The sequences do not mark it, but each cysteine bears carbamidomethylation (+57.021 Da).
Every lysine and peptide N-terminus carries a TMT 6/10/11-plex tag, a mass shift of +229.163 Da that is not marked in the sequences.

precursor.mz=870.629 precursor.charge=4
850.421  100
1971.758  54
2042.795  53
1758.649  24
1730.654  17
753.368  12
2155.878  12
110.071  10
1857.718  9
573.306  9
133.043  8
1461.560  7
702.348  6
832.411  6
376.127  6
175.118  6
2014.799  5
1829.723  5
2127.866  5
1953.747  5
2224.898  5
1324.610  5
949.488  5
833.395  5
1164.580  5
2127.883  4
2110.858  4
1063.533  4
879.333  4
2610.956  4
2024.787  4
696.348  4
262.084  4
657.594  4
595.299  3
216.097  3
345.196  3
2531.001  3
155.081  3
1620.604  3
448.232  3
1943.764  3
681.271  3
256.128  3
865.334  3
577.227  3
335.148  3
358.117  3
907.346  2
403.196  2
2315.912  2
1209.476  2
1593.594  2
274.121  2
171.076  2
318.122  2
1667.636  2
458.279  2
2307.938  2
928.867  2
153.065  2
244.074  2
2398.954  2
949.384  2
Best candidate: DIDECSDGSHDCHVN(+0.98)AICTNVPGTFLCR, 0.75
Neutral mass: 3478.487 Da
Marked peaks: y1 +R = 175.118, y2 +C = 335.148, y3 +L = 448.232, y4 +F = 595.299, y5 +T = 696.348, y6 +G = 753.368, y7 +P = 850.421, y8 +V = 949.488, y9 +N = 1063.533, y10 +T = 1164.580, y11 +C = 1324.610, b1 +D = 345.196, b2 +I = 458.279, b3 +D = 573.306, b4 +E = 702.348, b12 = 1620.604, b13 2+ +H = 879.333, b14 2+ +V = 928.867, b15 +N(+0.98) = 1971.758, b16 +A = 2042.795, b17 +I = 2155.878, b18 +C = 2315.912, b20 +TN = 2531.001, y2-NH3 = 318.122, y7-H2O = 832.411, y7-NH3 = 833.395, b15-H2O = 1953.747, b16-H2O = 2024.787, b19-H2O = 2398.954, a15 = 1943.764, a16 = 2014.799, a17 = 2127.883, internal-PG = 155.081, internal-TN = 216.097, internal-CT-H2O = 244.074, internal-PGT = 256.128, internal-CT = 262.084, internal-IC = 274.121, internal-CTN-H2O = 358.117, internal-CTN = 376.127, internal-PGTF = 403.196, Imm-H = 110.071, Imm-C(cam) = 133.043

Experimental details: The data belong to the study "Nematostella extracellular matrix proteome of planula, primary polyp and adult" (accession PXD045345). The biological material was derived from Nematostella vectensis. Protease for the digest: trypsin. The spectra were recorded on Q Exactive.